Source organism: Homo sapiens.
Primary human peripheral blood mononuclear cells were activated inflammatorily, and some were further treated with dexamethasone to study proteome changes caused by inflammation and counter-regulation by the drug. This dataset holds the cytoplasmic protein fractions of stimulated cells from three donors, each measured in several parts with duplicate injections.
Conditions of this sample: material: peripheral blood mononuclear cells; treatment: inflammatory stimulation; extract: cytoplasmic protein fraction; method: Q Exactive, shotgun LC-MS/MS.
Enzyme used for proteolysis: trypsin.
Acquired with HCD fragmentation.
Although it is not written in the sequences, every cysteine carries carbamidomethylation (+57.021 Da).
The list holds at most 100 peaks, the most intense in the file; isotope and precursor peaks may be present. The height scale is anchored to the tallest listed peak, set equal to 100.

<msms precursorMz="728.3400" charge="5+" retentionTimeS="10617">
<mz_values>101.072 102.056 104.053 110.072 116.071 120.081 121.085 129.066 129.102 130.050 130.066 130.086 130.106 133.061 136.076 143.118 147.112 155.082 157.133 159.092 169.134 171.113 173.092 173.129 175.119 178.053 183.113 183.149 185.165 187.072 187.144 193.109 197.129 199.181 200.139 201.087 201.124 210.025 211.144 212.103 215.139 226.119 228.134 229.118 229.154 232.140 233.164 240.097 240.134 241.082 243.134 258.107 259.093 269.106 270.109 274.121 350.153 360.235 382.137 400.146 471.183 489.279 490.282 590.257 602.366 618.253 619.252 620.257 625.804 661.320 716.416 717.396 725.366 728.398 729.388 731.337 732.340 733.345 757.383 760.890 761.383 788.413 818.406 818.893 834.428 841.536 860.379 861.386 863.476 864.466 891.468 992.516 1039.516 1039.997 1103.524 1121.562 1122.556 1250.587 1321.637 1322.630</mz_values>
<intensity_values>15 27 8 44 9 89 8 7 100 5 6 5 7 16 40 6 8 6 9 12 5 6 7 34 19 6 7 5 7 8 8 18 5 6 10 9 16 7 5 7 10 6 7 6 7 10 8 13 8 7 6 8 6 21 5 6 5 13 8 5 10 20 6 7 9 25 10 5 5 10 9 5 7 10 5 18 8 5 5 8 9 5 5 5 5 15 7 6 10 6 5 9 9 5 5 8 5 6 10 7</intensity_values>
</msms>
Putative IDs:
#1 HMMAFIEQEAN[Deamidated]EKAEEIDAKAEEEFNIEKGR (moderate, 65%)
#2 HMMAFIEQ[Deamidated]EANEKAEEIDAKAEEEFNIEKGR (very weak, 30%)
#3 HMMAFIEQEANEKAEEIDAKAEEEFNIEKGR with an M+1 precursor (very weak, 5%)
Precursor neutral mass: 3636.664 Da
Peak annotations, assuming the first:
  175.12 y1
  232.14 y2
  360.24 y3
  489.28 y4
  602.37 y5
  863.48 y7
  992.52 y8
  1121.56 y9
  1250.59 y10
  625.80 y10^2+
  1321.64 y11
  661.32 y11^2+
  725.37 y12^2+
  760.89 y13^2+
  818.41 y14^2+
  1039.52 y18^2+
  269.11 b2
  400.15 b3
  471.18 b4
  618.25 b5
  731.34 b6
  860.38 b7
  382.14 b3-H2O
  590.26 a5
  350.15 internal-MAF
  101.07 immonium Q
  102.06 immonium E
  104.05 immonium M
  110.07 immonium H
  120.08 immonium F
  121.09 immonium F iso1
  270.11 b2 iso1
  490.28 y4 iso1
  619.25 b5 iso1
  620.26 b5 iso2
  732.34 b6 iso1
  733.35 b6 iso2
  861.39 b7 iso1
  1122.56 y9 iso1
  1322.63 y11 iso1